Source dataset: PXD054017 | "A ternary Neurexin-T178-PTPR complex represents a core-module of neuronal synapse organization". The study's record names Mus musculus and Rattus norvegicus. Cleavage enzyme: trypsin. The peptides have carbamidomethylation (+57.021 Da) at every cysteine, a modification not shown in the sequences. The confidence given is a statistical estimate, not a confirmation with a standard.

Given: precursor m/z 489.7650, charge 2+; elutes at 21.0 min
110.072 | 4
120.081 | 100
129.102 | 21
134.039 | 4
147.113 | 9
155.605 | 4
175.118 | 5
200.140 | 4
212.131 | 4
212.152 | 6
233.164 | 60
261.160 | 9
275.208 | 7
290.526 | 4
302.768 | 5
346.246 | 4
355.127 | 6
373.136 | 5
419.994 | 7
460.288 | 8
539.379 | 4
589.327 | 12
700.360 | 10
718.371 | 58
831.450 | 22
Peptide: LFEEKANK [98%]
PTMs: none
Monoisotopic mass: 977.5182 Da
Error: -2.8 ppm
Matched intensity: 76%
Cleavages seen: 5 of 7
Residues whose order the peaks leave open: L1-F2, K5-A6
Annotation:
F immonium 120.08
y1-H2O 129.10
y1 147.11
int(KA) 200.14
a2 233.16
b2 261.16
y4 460.29
y5 589.33
b6-H2O 700.36
b6 718.37